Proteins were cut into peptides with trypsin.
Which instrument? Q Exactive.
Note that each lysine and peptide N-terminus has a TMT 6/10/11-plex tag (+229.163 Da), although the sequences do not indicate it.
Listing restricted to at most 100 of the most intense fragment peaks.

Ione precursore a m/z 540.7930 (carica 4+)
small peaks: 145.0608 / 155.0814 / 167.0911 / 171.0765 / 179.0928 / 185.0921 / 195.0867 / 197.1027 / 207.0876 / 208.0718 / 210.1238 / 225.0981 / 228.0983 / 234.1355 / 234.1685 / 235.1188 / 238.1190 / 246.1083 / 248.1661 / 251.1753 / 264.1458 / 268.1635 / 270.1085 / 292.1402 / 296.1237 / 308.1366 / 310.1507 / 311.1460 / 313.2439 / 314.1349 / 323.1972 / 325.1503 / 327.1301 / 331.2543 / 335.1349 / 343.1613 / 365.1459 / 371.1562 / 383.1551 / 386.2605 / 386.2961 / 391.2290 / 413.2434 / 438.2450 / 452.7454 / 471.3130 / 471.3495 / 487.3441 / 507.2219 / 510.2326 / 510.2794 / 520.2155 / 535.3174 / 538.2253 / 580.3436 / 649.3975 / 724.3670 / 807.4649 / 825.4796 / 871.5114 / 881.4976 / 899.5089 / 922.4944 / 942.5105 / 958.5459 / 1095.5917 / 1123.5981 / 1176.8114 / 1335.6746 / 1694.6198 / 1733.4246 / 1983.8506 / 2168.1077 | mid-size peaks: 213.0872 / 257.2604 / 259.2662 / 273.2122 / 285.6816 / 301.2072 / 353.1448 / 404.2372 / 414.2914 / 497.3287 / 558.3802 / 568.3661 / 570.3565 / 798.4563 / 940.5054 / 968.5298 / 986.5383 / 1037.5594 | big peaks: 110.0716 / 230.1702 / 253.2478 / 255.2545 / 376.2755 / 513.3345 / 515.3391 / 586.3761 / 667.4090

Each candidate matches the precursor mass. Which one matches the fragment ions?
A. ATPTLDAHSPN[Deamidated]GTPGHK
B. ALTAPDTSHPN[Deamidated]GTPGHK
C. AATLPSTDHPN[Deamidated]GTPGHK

Selected: B, ALTAPDTSHPN[Deamidated]GTPGHK.

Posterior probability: 0.99
Assigned peaks: 110.0716 is imm H, 155.0814 is int PG, 167.0911 is int GH-CO, 185.0921 is int PD-CO, 195.0867 is int GH, 197.1027 is int SH-CO, 207.0876 is int SH-H2O, 213.0872 is int PD, 225.0981 is int SH, 230.1702 is cleaved tag, 235.1188 is int HP, 270.1085 is int PN[Deamidated]G, 273.2122 is a1, 285.6816 is y3 2+, 292.1402 is int PGH, 296.1237 is int PDT-H2O, 301.2072 is b1, 314.1349 is int PDT, 371.1562 is int PN[Deamidated]GT, 376.2755 is y1, 386.2961 is a2, 404.2372 is y6-H2O 2+, 413.2434 is y6 2+, 414.2914 is b2, 487.3441 is a3, 497.3287 is b3-H2O, 510.2794 is y8-H2O 2+, 513.3345 is y2, 515.3391 is b3, 538.2253 is int PDTSH, 558.3802 is a4, 568.3661 is b4-H2O, 570.3565 is y3, 586.3761 is b4, 649.3975 is y4-H2O, 667.4090 is y4, 798.4563 is b6, 807.4649 is y6-H2O, 825.4796 is y6, 871.5114 is a7, 881.4976 is b7-H2O, 899.5089 is b7, 922.4944 is y7-H2O, 940.5054 is y7, 958.5459 is a8, 968.5298 is b8-H2O, 986.5383 is b8, 1037.5594 is y8, 1123.5981 is b9, 1335.6746 is b11